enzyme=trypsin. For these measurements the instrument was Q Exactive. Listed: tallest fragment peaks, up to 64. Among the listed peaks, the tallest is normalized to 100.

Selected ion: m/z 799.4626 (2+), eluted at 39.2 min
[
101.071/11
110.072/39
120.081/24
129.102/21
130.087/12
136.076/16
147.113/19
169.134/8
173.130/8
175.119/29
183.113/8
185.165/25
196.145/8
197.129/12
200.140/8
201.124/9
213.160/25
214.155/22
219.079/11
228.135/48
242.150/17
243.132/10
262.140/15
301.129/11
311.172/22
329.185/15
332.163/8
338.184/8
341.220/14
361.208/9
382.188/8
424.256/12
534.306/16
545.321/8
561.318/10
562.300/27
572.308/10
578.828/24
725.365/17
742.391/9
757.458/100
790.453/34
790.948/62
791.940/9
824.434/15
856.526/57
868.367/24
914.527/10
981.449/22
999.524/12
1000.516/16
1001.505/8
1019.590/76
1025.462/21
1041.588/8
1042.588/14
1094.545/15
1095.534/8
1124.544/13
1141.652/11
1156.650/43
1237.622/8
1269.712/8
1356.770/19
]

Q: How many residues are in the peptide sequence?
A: Residues: 14.

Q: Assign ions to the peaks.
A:
101.071 a(1)
110.072 imm H
136.076 imm Y
169.134 internal-VP-CO
173.130 internal-IS-CO
175.119 y(1)
183.113 internal-IS-H2O
197.129 internal-VP
201.124 internal-IS
214.155 a(2)
242.150 b(2)
301.129 internal-HY
311.172 b(3)-H2O
329.185 b(3)
338.184 internal-SLH
424.256 b(4)-H2O
561.318 b(5)-H2O
562.300 b(5)-NH3
578.828 y(10)²⁺
725.365 b(6)-NH3
742.391 b(6)
757.458 y(7)
790.453 precursor-H2O²⁺
790.948 precursor-NH3²⁺
824.434 b(7)-NH3
856.526 y(8)
1019.590 y(9)
1156.650 y(10)
1356.770 y(12)

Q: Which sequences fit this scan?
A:
#1 QISLHYVPTAILSR 90%

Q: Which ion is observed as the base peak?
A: That's y(7) at m/z 757.458, in other words the last 7 residues (PTAILSR), charge 1+.

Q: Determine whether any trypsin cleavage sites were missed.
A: Zero.